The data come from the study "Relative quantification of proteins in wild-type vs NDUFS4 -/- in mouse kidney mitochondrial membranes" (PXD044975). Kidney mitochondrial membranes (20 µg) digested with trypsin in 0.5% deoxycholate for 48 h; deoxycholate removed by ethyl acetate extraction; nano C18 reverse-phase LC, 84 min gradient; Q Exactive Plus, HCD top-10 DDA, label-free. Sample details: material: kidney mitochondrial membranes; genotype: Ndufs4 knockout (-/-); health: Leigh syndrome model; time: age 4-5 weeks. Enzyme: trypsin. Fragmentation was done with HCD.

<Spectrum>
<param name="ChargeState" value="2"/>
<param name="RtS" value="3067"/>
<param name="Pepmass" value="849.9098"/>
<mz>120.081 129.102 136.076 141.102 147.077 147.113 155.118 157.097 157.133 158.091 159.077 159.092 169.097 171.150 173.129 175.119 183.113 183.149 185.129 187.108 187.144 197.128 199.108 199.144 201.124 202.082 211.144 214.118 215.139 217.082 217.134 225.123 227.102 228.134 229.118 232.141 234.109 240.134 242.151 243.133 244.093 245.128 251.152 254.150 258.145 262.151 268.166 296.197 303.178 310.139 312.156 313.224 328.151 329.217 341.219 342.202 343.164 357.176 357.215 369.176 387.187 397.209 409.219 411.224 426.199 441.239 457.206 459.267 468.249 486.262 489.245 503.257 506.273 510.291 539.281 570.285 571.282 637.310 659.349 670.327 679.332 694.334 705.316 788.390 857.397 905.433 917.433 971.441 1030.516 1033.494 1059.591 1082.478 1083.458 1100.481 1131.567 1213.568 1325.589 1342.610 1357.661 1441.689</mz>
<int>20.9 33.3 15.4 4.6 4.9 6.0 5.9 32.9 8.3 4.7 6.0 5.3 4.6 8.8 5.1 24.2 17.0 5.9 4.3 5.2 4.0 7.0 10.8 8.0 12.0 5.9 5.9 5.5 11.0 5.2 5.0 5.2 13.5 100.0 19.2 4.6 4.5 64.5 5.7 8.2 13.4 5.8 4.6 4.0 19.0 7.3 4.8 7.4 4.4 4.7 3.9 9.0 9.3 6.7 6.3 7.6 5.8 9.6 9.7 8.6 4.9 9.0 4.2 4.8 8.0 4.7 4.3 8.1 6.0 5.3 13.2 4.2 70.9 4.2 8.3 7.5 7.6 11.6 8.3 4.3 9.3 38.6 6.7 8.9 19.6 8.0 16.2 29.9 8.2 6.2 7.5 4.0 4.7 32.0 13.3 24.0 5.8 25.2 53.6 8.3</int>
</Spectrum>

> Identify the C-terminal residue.
Arginine (R).

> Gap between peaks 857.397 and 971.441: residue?
The gap comes to 114.044. The residue that fits is asparagine (N), residue mass 114.043.

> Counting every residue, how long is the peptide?
Residue count: 15.

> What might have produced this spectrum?
ASVVELENYGMPFSR 0.99

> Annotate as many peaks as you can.
506.273 = y4+ | 240.134 = b3-H2O+ | 694.334 = y6+ | 1100.481 = y9+ | 971.441 = y8+ | 1342.610 = y11+ | 175.119 = y1+ | 1213.568 = y10+ | 120.081 = imm. F | 857.397 = y7+ | 258.145 = b3+ | 136.076 = imm. Y | 489.245 = y4-NH3+ | 637.310 = y5+ | 357.215 = b4+ | 357.176 = int. LEN | 1441.689 = y12+ | 342.202 = int. VEL | 262.151 = y2+ | 329.217 = a4+ | 159.077 = b2+ | 468.249 = b5-H2O+ | 1325.589 = y11-NH3+ | 1083.458 = y9-NH3+ | 158.091 = y1-NH3+ | 409.219 = y3+ | 1082.478 = y9-H2O+

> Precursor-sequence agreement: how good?
m/z calculated: 849.9114. Resulting error: -1.9 ppm.

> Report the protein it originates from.
Succinate dehydrogenase [ubiquinone] flavoprotein subunit, mitochondrial (Sdha, Q8K2B3), residues 148 to 162.